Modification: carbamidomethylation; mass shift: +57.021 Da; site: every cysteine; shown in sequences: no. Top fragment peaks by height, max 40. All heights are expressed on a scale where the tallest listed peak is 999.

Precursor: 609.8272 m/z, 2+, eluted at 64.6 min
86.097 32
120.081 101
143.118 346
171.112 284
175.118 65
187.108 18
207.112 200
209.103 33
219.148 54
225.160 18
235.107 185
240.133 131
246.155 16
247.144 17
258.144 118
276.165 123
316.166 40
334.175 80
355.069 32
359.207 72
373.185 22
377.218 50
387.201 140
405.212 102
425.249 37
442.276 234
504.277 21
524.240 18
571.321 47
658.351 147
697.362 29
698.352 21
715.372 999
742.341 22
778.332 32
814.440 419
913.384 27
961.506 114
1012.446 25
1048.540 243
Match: AVSFVGSEPVAR
Assignment confidence: 99%
Alternative assignments: n/a
PTMs: none; Molecular formula: C54H87N15O17; Monoisotopic mass: 1217.6404 Da; Precursor mass error: -0.5 ppm; Explained intensity: 90%; Protein match: Malonate-semialdehyde dehydrogenase (iolA, A0ABN3Z6U2); Protein positions: 225-236; Protein's organism: Bacillus atrophaeus; Neutral mass: 1217.640 Da; Order not fixed by the main ion series: A1-V2, P9-V10
Fragment ions:
86.097 32 none
120.081 101 imm(F)
143.118 346 a2
171.112 284 b2
175.118 65 y1
187.108 18 int VS
207.112 200 int SF-CO
209.103 33 none
219.148 54 int FV-CO
225.160 18 none
235.107 185 int SF
240.133 131 b3-H2O
246.155 16 y2
247.144 17 int FV
258.144 118 b3
276.165 123 none
316.166 40 int VSF-H2O
334.175 80 int VSF
355.069 32 none
359.207 72 none
373.185 22 none
377.218 50 a4
387.201 140 b4-H2O
405.212 102 b4
425.249 37 y4-NH3
442.276 234 y4
504.277 21 b5
524.240 18 none
571.321 47 y5
658.351 147 y6
697.362 29 y7-H2O
698.352 21 none
715.372 999 y7
742.341 22 none
778.332 32 none
814.440 419 y8
913.384 27 none
961.506 114 y9
1012.446 25 none
1048.540 243 y10

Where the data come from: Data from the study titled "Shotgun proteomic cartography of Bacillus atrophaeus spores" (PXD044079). Source species: Bacillus atrophaeus ATCC 9372. Experimental condition: strain: ATCC 9372; material: spores; extract: SDS-PAGE single band, trypsin digest. Proteins were proteolysed with trypsin. Instrument = Q Exactive HF.